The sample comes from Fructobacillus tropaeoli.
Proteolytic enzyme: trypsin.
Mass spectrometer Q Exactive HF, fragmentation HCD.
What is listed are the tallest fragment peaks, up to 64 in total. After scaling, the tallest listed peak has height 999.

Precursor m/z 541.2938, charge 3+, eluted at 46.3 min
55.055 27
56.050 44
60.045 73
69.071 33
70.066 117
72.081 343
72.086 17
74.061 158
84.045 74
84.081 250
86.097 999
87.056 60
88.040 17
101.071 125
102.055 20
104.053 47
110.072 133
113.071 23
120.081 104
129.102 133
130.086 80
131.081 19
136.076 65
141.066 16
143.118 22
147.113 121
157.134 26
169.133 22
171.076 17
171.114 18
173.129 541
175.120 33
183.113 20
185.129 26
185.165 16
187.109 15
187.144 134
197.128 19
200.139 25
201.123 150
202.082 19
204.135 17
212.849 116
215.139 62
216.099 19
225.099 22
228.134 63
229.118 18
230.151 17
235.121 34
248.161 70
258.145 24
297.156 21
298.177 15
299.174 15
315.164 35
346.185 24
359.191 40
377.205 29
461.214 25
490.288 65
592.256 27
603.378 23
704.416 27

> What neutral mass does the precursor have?
Applying (m/z − 1.00728) × 3 yields 1620.860 Da.

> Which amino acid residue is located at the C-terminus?
It is lysine (K).

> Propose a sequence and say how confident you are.
1. SLGGLSNTSTTIIETK	0.99

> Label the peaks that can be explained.
a1 (60.05) | y1^2 (74.06) | imm E-H2O (84.05) | imm K-NH3 (84.08) | imm L/I (86.10) | imm N (87.06) | imm E (102.06) | y1-H2O (129.10) | y1-NH3 (130.09) | internal LG-CO (143.12) | y1 (147.11) | internal LG (171.11) | a2 (173.13) | b2-H2O (183.11) | internal TI-CO (187.14) | internal TI-H2O (197.13) | b2 (201.12) | internal SN (202.08) | internal TI (215.14) | internal NT (216.10) | internal LGG (228.13) | a3 (230.15) | y2 (248.16) | b3 (258.15) | b4-H2O (297.16) | b4 (315.16) | y3-H2O (359.19) | y3 (377.21) | y4 (490.29) | y5 (603.38) | y6 (704.42)

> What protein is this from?
Broad specificity phosphatase PhoE (PhoE) (FTRO_0012160, A0A3F3GWN5), residues 176 to 191.

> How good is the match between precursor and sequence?
The theoretical value, m/z 541.2930, yields a relative error of +1.6 ppm.

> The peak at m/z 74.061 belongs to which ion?
Ion y1^2 is the peak at m/z 74.061: the last residue (K), charge 2+.

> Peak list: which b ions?
b2, b3 and b4.